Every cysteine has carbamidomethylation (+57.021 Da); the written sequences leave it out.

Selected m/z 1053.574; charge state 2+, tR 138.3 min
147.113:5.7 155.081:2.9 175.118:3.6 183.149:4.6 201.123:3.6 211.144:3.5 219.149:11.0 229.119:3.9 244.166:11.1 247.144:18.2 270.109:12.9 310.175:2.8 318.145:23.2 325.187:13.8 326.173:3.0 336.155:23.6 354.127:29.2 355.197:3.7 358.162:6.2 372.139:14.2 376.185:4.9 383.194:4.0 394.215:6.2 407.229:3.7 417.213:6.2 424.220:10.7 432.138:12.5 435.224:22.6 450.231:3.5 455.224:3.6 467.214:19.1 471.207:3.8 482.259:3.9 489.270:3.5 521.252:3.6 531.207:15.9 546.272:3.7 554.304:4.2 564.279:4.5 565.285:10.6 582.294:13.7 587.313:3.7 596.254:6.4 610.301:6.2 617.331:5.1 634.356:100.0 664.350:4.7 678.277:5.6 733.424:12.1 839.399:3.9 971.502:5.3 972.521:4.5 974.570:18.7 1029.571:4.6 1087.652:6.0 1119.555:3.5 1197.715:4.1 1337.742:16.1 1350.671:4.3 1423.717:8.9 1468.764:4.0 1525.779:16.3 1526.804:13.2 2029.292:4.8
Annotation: y5 634.36; y9 974.57; y12 1337.74; internal-PLN 325.19; internal-GPD 270.11; y6 733.42; y3 424.22; y10 1087.65; y1 147.11; y5-NH3 617.33; y13 1468.76; internal-GPDL 383.19; b5-H2O 450.23; internal-PDL 326.17; y2 310.18
Candidate: VVGPDLGMSYLGALVPLNYK
Confidence: confident
Formula: C98H156N22O27S | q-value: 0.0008 | Species: Bdellovibrio bacteriovorus | Neutral mass: 2105.133 Da | Order not shown by the fragments: V1-G7, S9-Y10, G12-L14, P16-L17

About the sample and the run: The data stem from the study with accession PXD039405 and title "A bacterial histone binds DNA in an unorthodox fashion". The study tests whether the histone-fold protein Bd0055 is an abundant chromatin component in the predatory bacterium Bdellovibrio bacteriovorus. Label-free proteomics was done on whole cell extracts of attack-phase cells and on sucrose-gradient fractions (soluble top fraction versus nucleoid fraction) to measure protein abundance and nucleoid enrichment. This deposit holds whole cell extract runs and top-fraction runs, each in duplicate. Recorded for this sample: organism: Bdellovibrio bacteriovorus; material: cells; extract: whole cell extract; method: Q Exactive, HCD, 120 min gradient. The protein sample was treated with trypsin for digestion. Fragment ions were generated by HCD.